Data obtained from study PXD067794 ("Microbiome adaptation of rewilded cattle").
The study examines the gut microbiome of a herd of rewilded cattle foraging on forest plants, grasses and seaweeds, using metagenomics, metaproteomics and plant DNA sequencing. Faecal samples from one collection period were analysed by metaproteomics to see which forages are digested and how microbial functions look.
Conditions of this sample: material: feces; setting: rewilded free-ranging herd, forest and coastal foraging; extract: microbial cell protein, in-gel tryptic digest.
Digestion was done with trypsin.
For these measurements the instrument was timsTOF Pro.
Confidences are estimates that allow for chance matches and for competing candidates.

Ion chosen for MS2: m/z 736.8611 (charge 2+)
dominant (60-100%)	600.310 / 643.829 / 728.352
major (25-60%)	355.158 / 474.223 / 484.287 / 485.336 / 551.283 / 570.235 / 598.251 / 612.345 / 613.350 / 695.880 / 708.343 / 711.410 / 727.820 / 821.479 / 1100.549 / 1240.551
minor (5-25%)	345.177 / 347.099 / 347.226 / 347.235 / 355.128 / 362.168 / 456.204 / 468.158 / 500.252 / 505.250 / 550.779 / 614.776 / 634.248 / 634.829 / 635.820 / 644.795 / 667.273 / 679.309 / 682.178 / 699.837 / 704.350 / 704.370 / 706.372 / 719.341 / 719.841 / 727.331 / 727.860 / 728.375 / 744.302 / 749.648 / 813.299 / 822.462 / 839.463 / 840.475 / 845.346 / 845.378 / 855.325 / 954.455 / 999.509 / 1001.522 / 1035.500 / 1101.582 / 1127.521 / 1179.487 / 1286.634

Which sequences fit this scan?
GQ[Deamidated]SVTC[Carbamidomethyl]QVQHLSK (99%)

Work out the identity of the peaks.
347.226,y3
355.158,b4-H2O
456.204,b5-H2O
474.223,b5
484.287,y4
500.252,y8++
550.779,y9++
600.310,y10++
612.345,y5
634.248,b6
634.829,y11-H2O++
643.829,y11++
699.837,y12-NH3++
708.343,y12++
711.410,y6
727.860,precursor-H2O++
728.352,precursor-NH3++
744.302,b7-H2O
839.463,y7
999.509,y8
1100.549,y9
1286.634,y11

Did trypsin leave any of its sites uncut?
Count: 0.

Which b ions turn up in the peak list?
b5 and b6.